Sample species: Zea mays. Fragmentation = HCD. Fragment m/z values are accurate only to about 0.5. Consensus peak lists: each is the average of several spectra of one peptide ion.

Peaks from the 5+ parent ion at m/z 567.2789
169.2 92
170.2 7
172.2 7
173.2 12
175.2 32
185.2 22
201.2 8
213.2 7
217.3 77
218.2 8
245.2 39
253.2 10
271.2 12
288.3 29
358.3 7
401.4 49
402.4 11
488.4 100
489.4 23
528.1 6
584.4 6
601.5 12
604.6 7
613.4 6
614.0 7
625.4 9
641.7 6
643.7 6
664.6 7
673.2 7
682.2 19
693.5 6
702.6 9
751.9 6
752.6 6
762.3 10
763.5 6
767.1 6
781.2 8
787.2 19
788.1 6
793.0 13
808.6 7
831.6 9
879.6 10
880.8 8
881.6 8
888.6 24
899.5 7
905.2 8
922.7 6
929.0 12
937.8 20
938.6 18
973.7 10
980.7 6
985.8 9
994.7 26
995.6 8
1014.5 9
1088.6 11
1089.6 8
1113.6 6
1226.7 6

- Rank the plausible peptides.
  LMIVSDLDHTMVDHHDEENLSLLR
Confidence: 99%
Could also be: -

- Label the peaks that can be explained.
  175.2 [y1+]; 201.2 [y3++]; 217.3 [a2+]; 245.2 [b2+]; 271.2 [y2-NH3+]; 288.3 [y2+]; 358.3 [b3+]; 401.4 [y3+]; 402.4 [y3+ iso1]; 488.4 [y4+]; 489.4 [y4+ iso1]; 584.4 [y5-NH3+]; 601.5 [y5+]; 613.4 [y10++]; 793.0 [y20+++]; 905.2 [y15++]; 973.7 [y8+ or y16++]; 1088.6 [y9+]; 1089.6 [y9+ iso1]

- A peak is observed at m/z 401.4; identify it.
  The peak at m/z 401.4 belongs to y3+, i.e. the last 3 residues (LLR), charge 1+.

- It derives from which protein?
  Sucrose-phosphatase 1 (SPP1, Q9FQ11), residues 10 to 33.

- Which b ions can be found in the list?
  b2 and b3.

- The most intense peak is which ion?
  Peak at m/z 488.4, assigned y4+: the last 4 residues (SLLR), charge 1+.